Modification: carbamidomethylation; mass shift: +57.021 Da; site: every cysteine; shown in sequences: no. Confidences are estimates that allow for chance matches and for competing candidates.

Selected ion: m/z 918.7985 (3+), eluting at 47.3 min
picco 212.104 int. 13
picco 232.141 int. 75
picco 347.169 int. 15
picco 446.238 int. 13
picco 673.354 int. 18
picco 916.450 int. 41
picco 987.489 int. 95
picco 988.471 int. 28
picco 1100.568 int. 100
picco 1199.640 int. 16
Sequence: KKSPVNWCPNDQTVLANEQVVDGR
Match probability: 0.90
Next best: none found
Elemental formula: C117H188N36O39S; Bond coverage: 7 of 23; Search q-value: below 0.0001; Protein: Leucine--tRNA ligase (leuS, A0A4Y4B777); Protein positions: 168-191; Precursor neutral mass: 2753.374 Da; Residues the ladder does not order: K1-T13, N17-V20, G23-R24
Assignments: 212.104 [PN internal], 232.141 [y(2)], 347.169 [y(3)], 446.238 [y(4)], 916.450 [y(8)], 987.489 [y(9)], 1100.568 [y(10)], 1199.640 [y(11)]

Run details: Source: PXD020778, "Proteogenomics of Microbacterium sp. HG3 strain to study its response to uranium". The sample was taken from Microbacterium sp. Sample conditions: strain: HG3. The digest was prepared with trypsin. The mass spectrometer used for acquisition was Q Exactive HF.